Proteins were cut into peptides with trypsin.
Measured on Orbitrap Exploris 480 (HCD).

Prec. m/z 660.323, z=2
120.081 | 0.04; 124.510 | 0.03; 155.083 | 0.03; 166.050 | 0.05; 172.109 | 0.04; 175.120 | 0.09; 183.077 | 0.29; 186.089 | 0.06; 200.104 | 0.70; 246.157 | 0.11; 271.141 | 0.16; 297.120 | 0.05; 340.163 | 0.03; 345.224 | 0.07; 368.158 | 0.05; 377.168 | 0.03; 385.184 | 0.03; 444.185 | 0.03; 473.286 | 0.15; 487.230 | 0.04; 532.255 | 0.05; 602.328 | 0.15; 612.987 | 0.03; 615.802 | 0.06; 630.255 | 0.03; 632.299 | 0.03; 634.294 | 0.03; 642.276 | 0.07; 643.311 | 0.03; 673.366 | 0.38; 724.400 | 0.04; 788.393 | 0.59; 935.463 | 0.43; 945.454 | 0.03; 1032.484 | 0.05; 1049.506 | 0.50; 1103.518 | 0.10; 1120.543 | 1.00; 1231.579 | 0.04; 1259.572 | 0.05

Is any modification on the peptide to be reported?
Modifications to report: none.

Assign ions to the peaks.
120.081 → imm. F
172.109 → a2
175.120 → y1
183.077 → b2-NH3
186.089 → internal-AN
200.104 → b2
246.157 → y2
271.141 → b3
345.224 → y3
368.158 → b4-NH3
385.184 → b4
473.286 → y4
532.255 → b5
602.328 → y5
615.802 → y11-H2O^2
630.255 → b6-NH3
673.366 → y6
788.393 → y7
935.463 → y8
1032.484 → y9-NH3
1049.506 → y9
1103.518 → y10-NH3
1120.543 → y10
1231.579 → y11-NH3

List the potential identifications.
AQANFDAEQVAR, very high, 99%

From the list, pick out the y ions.
y1, y2, y3, y4, y5, y6, y7, y8, y9 and y10.